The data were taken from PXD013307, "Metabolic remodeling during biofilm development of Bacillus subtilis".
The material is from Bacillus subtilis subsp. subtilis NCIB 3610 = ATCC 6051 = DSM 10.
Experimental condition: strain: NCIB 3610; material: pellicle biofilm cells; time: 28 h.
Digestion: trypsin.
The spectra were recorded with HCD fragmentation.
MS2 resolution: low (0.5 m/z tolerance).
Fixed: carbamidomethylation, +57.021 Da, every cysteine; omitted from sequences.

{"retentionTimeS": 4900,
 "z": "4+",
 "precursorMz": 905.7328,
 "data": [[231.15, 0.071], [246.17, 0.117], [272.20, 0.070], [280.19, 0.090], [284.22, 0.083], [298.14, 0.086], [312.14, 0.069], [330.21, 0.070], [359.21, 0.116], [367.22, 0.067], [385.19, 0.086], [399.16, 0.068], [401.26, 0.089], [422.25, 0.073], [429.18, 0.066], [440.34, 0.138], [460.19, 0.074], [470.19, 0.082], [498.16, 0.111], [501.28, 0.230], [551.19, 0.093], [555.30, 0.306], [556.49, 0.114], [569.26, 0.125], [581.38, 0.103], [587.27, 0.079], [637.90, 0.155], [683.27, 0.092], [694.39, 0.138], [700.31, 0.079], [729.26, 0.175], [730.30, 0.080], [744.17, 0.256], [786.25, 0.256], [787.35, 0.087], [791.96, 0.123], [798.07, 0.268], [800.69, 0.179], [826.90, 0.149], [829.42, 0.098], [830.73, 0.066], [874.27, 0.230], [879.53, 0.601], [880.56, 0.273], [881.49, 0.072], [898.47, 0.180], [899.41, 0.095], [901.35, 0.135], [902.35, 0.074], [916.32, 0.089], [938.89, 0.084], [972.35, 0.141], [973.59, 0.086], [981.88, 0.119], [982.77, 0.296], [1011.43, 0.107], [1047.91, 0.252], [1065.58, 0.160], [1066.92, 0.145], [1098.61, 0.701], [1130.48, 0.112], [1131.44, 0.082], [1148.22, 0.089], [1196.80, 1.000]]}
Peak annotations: 1196.80: b22^2 | 879.53: y8 | 555.30: y5 | 880.56: y8 M+1 | 1047.91: y17^2 | 898.47: b9-H2O | 800.69: y13^2 | 1065.58: y9 | 826.90: y21^3 | 440.34: y4-H2O or y8^2 | 901.35: precursor-H2O^4 | 569.26: b6-H2O | 981.88: y16^2 | 246.17: y2 | 556.49: y5 M+1 | 1011.43: b10-H2O or b19^2 | 829.42: b8 or b16^2 | 899.41: b9-H2O M+1 | 683.27: y6 | 916.32: b9 | 401.26: b4 | 470.19: b5-H2O | 587.27: b6 | 700.31: b7 | 460.19: a5 | 272.20: b3
First choice: AVTESVLESIISPVTMSEFLEEYWPVKPLVAR
Posterior probability: 99%
Mass error: +3.5 ppm
Protein: Uncharacterized protein YxbC (yxbC, P46327)
Location: 3-34
Species: Bacillus subtilis
Neutral mass: 3618.902 Da
Termini: one end was not made by the enzyme
Order not shown by the fragments: A1-T3, S5-V6, E8-S9, S12-T15, S17-F19, L20-E22, P25-V26, P28-V30, A31-R32